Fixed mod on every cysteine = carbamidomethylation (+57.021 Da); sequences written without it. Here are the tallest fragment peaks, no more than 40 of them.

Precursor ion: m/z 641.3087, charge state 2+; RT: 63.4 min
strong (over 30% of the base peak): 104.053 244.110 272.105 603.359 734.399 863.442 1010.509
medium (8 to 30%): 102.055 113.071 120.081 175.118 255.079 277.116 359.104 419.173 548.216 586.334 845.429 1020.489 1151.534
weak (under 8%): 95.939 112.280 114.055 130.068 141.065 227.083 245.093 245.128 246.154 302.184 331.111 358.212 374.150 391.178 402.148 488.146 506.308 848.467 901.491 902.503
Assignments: a2 244.110, y8 1010.509, y5 603.359, y7 863.442, immonium M 104.053, b2 272.105, y6 734.399, immonium F 120.081, y1 175.118, a1 113.071, immonium E 102.055, y7-H2O 845.429, b3 419.173, b2-NH3 255.079, int FE 277.116, y5-NH3 586.334, b4 548.216, b1 141.065, int PFL 358.212, y2 246.154, a3 391.178, y5++ 302.184, b3-NH3 402.148, int PF 245.128, y4 506.308
Assignment: [Delta:H(2)C(2)]-NMFEMPFLAR
Conf.: 80%
Measured neutral mass: 1280.603 Da

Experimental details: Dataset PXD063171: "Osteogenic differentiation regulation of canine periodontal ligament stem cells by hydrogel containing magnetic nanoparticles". This sample is of Canis lupus lupus origin. Proteins extracted in urea/TEAB with protease inhibitor (EasyPep kit), reduced with TCEP, alkylated with iodoacetamide, digested 3 h, cleaned up, dried and resuspended in 0.1% formic acid; analysed on a Q Exactive. Conditions of this sample: material: periodontal ligament stem cells. Proteins were cut into peptides with trypsin. The measurements were made on Q Exactive.